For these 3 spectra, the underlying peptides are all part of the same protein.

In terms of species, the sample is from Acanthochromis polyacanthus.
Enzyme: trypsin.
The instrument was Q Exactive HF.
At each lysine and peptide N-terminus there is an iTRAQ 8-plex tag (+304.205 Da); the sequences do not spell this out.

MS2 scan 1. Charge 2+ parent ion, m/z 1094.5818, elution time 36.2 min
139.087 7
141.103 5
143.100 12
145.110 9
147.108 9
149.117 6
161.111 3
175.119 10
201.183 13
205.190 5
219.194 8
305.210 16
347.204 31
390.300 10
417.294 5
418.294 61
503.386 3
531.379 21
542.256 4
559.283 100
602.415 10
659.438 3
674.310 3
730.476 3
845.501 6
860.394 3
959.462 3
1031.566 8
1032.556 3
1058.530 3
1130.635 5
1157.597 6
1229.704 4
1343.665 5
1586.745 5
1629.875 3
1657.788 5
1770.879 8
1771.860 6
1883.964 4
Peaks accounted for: y1 175.119; y3 347.204; y5 559.283; y6 674.310; y7 860.394; y8 959.462; y9 1058.530; y10 1157.597; y12 1343.665; y15 1586.745; y16 1657.788; y17 1770.879; b1 418.294; b2 531.379; b3 602.415; b4 659.438; b5 730.476; b6 845.501; b8 1031.566; b9 1130.635; b10 1229.704; b13 1629.875; y5-NH3 542.256; a1 390.300; a2 503.386; tag ion 305.210
Candidates, best first:
- IIAGADADVVVWDPDATR - secure, 99%

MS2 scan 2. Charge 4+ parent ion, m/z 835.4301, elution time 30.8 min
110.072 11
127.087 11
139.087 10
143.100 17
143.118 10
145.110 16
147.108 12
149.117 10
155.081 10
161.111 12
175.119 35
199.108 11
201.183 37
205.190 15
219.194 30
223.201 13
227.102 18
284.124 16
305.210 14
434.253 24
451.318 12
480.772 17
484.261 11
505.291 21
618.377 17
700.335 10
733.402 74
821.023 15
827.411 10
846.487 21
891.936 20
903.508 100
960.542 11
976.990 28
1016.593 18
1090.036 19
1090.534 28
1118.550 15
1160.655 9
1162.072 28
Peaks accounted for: y1 175.119; y4 484.261; y6 700.335; y14^2 827.411; y15^2 891.936; y17^2 976.990; y19^2 1090.036; y20^2 1118.550; y21^2 1162.072; b1 434.253; b2 505.291; b3 618.377; b4 733.402; b5 846.487; b6 903.508; b7 1016.593; b9 1160.655; int(GP-CO) 127.087; int(GP) 155.081; int(PE-CO) 199.108; int(PE) 227.102; int(GPE) 284.124; imm H 110.072; tag ion 305.210; y19^2 isotope 1090.534
Candidates, best first:
- EALDLGISGPEGIEISRPEELESEATHR - secure, 99%

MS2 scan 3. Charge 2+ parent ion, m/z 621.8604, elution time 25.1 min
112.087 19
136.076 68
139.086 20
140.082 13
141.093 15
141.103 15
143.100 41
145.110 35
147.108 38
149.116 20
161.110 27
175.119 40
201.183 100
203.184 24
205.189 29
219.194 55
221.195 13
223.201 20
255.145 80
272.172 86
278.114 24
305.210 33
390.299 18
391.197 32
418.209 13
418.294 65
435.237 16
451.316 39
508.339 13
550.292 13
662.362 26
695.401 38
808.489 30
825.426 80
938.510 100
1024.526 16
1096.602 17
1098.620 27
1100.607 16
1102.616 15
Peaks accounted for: y1 175.119; y2 272.172; y3 435.237; y5 662.362; y6 825.426; b1 418.294; b3 695.401; b4 808.489; y2-NH3 255.145; y3-NH3 418.209; a1 390.299; int(YN) 278.114; int(YNL) 391.197; imm R-NH3 112.087; imm Y 136.076; tag ion 305.210
Candidates, best first:
- IYNLYPR - secure, 99%

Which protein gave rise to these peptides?
Dihydropyrimidinase like 5b (A0A3Q1EZZ6).

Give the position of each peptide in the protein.
EALDLGISGPEGIEISRPEELESEATHR (204-231), IYNLYPR (384-390), IIAGADADVVVWDPDATR (394-411).

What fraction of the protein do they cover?
9% coverage, from 53 of 568 residues.